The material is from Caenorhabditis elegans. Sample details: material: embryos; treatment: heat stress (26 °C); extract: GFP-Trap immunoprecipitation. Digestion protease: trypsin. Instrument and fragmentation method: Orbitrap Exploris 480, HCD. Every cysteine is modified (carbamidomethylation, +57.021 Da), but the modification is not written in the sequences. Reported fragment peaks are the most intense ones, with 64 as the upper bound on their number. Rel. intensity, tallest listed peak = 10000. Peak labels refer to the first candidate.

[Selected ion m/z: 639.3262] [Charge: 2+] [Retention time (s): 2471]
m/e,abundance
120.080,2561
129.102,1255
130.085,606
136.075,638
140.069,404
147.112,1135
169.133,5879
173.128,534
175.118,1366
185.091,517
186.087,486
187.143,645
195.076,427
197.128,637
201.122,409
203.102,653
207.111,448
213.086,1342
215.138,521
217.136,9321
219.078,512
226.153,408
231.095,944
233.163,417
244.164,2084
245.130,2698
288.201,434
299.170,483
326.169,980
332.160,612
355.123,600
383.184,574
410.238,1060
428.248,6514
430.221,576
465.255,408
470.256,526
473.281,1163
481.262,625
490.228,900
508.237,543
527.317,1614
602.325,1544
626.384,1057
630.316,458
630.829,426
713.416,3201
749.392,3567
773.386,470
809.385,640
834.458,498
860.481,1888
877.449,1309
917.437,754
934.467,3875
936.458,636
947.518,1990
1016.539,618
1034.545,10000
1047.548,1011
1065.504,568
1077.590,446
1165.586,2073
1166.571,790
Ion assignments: y1+ +R 175.118 | y2+ +L 288.201 | y4+ +AN 473.281 | y5+ +E 602.325 | y6+ +F 749.392 | y7+ +Q 877.449 | y8+ +G 934.467 | y9+ +L 1047.548 | b2+ +ET 231.095 | y7-H2O++ 430.221 | y8-NH3+ 917.437 | b2-H2O+ 213.086 | b3-H2O+ 326.169 | b4-H2O+ 383.184 | a2+ 203.102 | precursor-H2O++ 630.316 | int. LGQ 299.170 | immonium F 120.080
Ranked matches:
- ETLGQFEANLR | near certain
Modifications: none; Chemical formula: C55H88N16O19; Mass error: -2.6 ppm; Share of listed intensity explained: 26%; Bonds covered: 8 of 10; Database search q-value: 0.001; Measured neutral mass: 1276.638 Da; Order not shown by the fragments: E1-T2, A8-N9